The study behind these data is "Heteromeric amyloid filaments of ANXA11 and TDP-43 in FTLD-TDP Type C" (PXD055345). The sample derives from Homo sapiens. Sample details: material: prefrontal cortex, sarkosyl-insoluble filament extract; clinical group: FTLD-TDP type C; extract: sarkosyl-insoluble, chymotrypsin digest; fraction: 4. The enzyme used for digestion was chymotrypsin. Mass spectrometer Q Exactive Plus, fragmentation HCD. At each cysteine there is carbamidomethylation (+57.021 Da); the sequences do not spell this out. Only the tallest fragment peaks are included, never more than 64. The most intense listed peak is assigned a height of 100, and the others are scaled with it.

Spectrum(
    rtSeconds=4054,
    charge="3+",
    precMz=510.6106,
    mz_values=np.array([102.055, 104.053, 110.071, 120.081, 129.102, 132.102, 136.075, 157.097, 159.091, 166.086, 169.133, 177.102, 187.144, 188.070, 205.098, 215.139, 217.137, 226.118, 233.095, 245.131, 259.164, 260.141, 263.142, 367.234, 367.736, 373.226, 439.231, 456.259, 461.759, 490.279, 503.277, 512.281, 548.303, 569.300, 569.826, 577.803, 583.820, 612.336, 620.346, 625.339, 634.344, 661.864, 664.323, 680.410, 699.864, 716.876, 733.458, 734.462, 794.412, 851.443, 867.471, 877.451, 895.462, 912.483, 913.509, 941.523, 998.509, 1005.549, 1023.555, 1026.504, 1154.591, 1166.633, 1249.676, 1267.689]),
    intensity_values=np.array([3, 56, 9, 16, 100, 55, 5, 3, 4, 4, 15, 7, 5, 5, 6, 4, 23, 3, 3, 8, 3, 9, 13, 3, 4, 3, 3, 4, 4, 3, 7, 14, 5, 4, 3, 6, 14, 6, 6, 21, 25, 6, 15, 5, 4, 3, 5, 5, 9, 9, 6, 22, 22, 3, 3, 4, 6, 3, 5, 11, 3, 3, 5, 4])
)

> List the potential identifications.
LMKPSERVPGATML [firm, 99%]

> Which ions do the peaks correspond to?
mz,ion
104.053,imm(M)
132.102,y1+
634.344,b12++
217.137,a2+
625.339,b12-H2O++
583.820,b11++
263.142,y2+
245.131,b2+
548.303,b10++
1249.676,b12-H2O+
569.300,int. PSERV
699.864,b13++
1267.689,b12+
941.523,b8+
1166.633,b11+
226.118,int. PGA
102.055,imm(E)
373.226,b3+

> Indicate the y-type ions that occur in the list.
y1 and y2.

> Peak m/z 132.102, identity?
The peak at m/z 132.102 is the ion y1+, which here means the last residue (L), charge 1+.